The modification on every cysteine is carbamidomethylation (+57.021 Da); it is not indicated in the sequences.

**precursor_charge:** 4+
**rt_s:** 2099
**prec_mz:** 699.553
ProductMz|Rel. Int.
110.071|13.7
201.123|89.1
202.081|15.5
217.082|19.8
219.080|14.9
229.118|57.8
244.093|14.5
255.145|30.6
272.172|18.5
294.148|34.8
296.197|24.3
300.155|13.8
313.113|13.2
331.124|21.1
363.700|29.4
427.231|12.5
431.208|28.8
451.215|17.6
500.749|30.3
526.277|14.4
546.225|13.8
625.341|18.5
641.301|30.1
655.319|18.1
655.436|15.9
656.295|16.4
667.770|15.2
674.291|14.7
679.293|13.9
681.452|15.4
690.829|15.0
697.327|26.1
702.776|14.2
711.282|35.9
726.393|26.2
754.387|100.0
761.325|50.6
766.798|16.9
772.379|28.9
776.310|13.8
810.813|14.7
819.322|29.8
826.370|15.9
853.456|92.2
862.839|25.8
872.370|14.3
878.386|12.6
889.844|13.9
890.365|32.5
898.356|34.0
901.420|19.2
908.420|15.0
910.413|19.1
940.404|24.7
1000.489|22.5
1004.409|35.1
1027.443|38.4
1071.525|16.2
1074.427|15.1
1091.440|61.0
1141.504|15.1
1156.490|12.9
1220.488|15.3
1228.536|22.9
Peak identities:
H immonium: 110.071
a2: 201.123
int SN: 202.081
int SE: 217.082
int M[Oxidation]A: 219.080
b2: 229.118
int NE: 244.093
y2: 294.148
b3: 300.155
int ESN-H2O: 313.113
int ESN: 331.124
b8++: 427.231
y3: 431.208
b9++: 500.749
y9++: 546.225
b6: 641.301
y11++: 667.770
y5: 674.291
y6-CH4SO: 697.327
y12-NH3++: 702.776
y12++: 711.282
a7: 726.393
b7: 754.387
y6: 761.325
y13-H2O++: 766.798
y14-NH3++: 810.813
y14++: 819.322
y7-CH4SO: 826.370
b8: 853.456
y15++: 862.839
y16-NH3++: 889.844
y7: 890.365
y16++: 898.356
b9: 1000.489
y8: 1004.409
y9-CH4SO: 1027.443
b10: 1071.525
y9: 1091.440
y10-CH4SO: 1156.490
y10: 1220.488
Best candidate: VEAFHGLVM[Oxidation]ASSESNESNESNEHM[Oxidation]K
Conf.: 99%
Modified residues: oxidation on M9 and oxidation on M24
Elemental formula: C113H175N33O46S2
Intensity explained: 73%
Cleavages seen: 18 of 24
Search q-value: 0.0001
Measured neutral mass: 2794.183 Da
Order not shown by the fragments: V1-E2, F4-G6, S12-E13, N21-E22, M24-K25

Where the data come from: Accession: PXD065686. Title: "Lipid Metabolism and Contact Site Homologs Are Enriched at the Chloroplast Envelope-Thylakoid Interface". The sample was obtained from Lathyrus oleraceus. Sample conditions: material: chloroplast membrane fraction; extract: sucrose gradient membrane fraction, in-gel tryptic digest. Digest: trypsin. MS used: Orbitrap Eclipse.